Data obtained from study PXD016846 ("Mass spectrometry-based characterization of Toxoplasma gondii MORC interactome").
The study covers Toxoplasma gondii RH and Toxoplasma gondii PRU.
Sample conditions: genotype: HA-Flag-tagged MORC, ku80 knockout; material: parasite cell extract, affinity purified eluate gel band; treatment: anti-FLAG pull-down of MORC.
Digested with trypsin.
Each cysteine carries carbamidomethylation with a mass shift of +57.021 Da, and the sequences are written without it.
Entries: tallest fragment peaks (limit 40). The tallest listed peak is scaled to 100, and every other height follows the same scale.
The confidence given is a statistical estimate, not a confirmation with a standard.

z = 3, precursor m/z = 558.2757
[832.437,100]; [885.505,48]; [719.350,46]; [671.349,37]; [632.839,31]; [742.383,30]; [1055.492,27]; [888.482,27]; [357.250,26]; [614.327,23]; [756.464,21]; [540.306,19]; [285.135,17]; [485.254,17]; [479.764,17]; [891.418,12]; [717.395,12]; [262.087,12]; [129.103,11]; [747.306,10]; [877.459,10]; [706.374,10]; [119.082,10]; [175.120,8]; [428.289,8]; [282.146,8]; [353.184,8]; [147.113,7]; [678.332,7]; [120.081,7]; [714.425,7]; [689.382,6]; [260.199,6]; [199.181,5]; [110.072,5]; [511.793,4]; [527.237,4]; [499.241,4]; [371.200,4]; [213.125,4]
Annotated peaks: 147.113 y1 +K, 260.199 y2 +L, 357.250 y3 +P, 428.289 y4 +A, 756.464 y7 +TVQ, 885.505 y8 +E, 511.793 y9^2 +H, 540.306 y10^2 +G, 632.839 y13^2 +GGA, 706.374 y14^2 +F, 262.087 b2 +TC, 129.103 y1-18, 110.072 immonium H, 120.081 immonium F
First choice: TCFGGAGHETVQAPLK [very strong]
PTMs: only the fixed ones | Error: +0.8 ppm | Share of listed intensity explained: 32% | Bonds covered: 10 of 15 | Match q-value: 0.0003 | Measured neutral mass: 1671.805 Da | Stretches of unproven order: T1-C2, G4-A6, T10-Q12